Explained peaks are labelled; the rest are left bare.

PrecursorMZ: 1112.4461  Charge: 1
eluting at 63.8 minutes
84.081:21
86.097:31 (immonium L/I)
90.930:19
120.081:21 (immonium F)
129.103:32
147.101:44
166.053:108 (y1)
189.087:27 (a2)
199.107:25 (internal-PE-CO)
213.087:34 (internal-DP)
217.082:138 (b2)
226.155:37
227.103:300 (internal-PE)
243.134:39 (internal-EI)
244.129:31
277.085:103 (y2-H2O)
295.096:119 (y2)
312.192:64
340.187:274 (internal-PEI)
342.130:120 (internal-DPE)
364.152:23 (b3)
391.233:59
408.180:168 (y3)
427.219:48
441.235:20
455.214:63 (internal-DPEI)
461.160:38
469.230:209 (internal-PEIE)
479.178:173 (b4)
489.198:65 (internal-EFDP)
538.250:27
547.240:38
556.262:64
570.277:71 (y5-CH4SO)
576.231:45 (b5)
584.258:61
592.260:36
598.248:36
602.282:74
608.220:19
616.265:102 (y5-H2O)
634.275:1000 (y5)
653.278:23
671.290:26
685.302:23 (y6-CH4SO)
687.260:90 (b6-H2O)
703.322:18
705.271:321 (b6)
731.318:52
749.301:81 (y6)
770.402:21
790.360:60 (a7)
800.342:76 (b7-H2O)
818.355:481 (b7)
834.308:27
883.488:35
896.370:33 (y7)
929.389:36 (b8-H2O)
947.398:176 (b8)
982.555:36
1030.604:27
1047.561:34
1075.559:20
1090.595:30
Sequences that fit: {"SEFDPEIEM[+15.9949]": "99%"}
Mods: oxidation on M9; Elemental formula: C47H69N9O20S; Calculated monoisotopic mass: 1111.4380 Da; Explained intensity: 81%; From protein: Tripartite motif-containing protein 44 (TRIM44, Q96DX7); Residues: 161-169

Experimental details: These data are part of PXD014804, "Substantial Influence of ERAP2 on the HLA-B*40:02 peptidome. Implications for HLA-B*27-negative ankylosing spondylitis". The sample under study is from Homo sapiens. Conditions of this sample: strain: HMy2.C1R transfected with HLA-B*40:02; material: B lymphoblastoid cells; extract: HLA class I-bound peptides (W6/32 immunoaffinity, acid elution). The spectra come from peptides that were not subjected to protease digestion. Precursors were fragmented using HCD; instrument: Q Exactive.